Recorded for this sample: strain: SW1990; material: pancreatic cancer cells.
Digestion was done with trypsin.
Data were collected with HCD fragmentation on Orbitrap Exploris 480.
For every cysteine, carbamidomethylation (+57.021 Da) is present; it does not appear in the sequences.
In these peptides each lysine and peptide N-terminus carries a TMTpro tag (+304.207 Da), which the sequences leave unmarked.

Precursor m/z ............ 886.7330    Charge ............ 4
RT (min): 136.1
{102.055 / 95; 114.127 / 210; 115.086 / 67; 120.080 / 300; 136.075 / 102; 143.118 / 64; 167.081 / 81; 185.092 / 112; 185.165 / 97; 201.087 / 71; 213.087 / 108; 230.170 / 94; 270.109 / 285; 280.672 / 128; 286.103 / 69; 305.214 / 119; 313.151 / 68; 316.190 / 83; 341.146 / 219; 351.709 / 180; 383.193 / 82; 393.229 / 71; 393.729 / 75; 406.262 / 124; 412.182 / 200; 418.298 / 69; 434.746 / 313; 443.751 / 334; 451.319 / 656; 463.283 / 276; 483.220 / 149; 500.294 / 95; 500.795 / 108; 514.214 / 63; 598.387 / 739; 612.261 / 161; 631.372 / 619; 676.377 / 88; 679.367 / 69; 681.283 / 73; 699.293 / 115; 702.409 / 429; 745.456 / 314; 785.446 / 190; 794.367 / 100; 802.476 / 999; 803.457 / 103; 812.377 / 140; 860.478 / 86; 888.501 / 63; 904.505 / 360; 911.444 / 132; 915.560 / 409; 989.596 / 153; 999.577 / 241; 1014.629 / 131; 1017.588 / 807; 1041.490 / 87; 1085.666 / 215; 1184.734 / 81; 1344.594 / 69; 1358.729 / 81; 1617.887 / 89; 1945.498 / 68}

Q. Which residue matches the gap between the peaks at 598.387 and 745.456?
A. Spacing 147.069 -> phenylalanine (F), residue mass 147.068.

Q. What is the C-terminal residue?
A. The residue is lysine (K).

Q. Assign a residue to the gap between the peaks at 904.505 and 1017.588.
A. That is a gap of 113.083, so it matches leucine or isoleucine (L/I) (residue mass 113.084).

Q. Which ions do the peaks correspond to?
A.
| m/z | ion |
|---|---|
| 451.32 | y1 +K |
| 598.39 | y2 +F |
| 745.46 | y3 +F |
| 802.48 | y4 +G |
| 915.56 | y5 +I |
| 1014.63 | y6 +V |
| 1085.67 | y7 +A |
| 1184.73 | y8 +V |
| 406.26 | b1 +T |
| 463.28 | b2 +G |
| 631.37 | b4 +PA |
| 702.41 | b5 +A |
| 803.46 | b6 +T |
| 904.51 | b7 +T |
| 1017.59 | b8 +L |
| 393.23 | y4-NH3++ |
| 785.45 | b6-H2O |
| 999.58 | b8-H2O |
| 989.60 | a8 |
| 185.09 | PD-CO internal |
| 201.09 | AE internal |
| 213.09 | PD internal |
| 270.11 | PDG internal |
| 341.15 | PDGA internal |
| 383.19 | LPDG internal |
| 412.18 | PDGAA internal |
| 483.22 | PDGAAA internal |
| 102.06 | imm. E |
| 120.08 | imm. F |
| 305.21 | tag ion |

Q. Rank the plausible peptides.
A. TGPAATTLPDGAAAESLVESSEVAVIGFFK [very high, 99%]

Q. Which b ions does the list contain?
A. b1, b2, b4, b5, b6, b7 and b8.

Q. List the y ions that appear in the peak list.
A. y1, y2, y3, y4, y5, y6, y7 and y8.

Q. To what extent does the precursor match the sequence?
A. Referenced to the computed m/z of 886.7324, the error is +0.7 ppm.

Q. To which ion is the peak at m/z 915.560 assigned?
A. At m/z 915.560 the ion is y5, which denotes the last 5 residues (IGFFK), charge 1+.